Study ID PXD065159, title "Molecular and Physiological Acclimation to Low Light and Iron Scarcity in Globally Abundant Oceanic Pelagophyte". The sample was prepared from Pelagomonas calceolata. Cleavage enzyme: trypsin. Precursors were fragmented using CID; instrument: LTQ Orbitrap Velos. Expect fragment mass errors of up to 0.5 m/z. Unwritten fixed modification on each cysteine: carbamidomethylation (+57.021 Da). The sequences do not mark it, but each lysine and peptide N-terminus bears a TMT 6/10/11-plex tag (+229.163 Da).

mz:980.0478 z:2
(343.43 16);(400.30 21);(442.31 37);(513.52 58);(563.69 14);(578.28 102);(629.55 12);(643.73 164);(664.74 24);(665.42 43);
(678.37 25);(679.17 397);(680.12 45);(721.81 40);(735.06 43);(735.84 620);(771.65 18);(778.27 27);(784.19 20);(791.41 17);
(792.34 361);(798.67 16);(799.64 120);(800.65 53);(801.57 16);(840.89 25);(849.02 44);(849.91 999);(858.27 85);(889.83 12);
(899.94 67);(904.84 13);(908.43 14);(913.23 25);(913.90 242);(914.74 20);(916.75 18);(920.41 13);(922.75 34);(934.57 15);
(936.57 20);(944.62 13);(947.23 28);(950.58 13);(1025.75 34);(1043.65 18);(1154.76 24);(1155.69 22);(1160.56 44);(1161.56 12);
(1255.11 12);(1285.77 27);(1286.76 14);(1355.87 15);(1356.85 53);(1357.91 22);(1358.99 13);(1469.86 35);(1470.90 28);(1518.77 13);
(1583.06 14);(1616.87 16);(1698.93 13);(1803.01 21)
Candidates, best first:
- LVKPEEMALLDQD - 0.99
Mods: only the fixed ones
Calculated mass: 1958.0800 Da
Bonds covered: 10 of 12
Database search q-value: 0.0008
Protein match: Bicarbonate transporter-like transmembrane domain-containing protein (PCAL00307_LOCUS10757, A0A7S3ZVQ7)
Residues: 549-561
Measured neutral mass: 1958.081 Da
Order not fixed by the main ion series: L1-V2, P4-E5
Ion assignments:
(343.43 16) n/a;(400.30 21) n/a;(442.31 37) b2;(513.52 58) n/a;(563.69 14) n/a;(578.28 102) b6^2+;(629.55 12) n/a;(643.73 164) b7^2+;(664.74 24) n/a;(665.42 43) n/a;
(678.37 25) n/a;(679.17 397) b8^2+;(680.12 45) n/a;(721.81 40) n/a;(735.06 43) n/a;(735.84 620) b9^2+;(771.65 18) a3;(778.27 27) n/a;(784.19 20) n/a;(791.41 17) n/a;
(792.34 361) b10^2+;(798.67 16) n/a;(799.64 120) b3;(800.65 53) b3 M+1;(801.57 16) n/a;(840.89 25) n/a;(849.02 44) n/a;(849.91 999) b11^2+;(858.27 85) n/a;(889.83 12) n/a;
(899.94 67) n/a;(904.84 13) n/a;(908.43 14) n/a;(913.23 25) n/a;(913.90 242) b12^2+;(914.74 20) n/a;(916.75 18) n/a;(920.41 13) n/a;(922.75 34) n/a;(934.57 15) n/a;
(936.57 20) n/a;(944.62 13) n/a;(947.23 28) n/a;(950.58 13) n/a;(1025.75 34) b5;(1043.65 18) n/a;(1154.76 24) b6;(1155.69 22) b6 M+1;(1160.56 44) y10;(1161.56 12) y10 M+1;
(1255.11 12) n/a;(1285.77 27) b7;(1286.76 14) b7 M+1;(1355.87 15) n/a;(1356.85 53) b8;(1357.91 22) b8 M+1;(1358.99 13) n/a;(1469.86 35) b9;(1470.90 28) b9 M+1;(1518.77 13) n/a;
(1583.06 14) n/a;(1616.87 16) n/a;(1698.93 13) n/a;(1803.01 21) n/a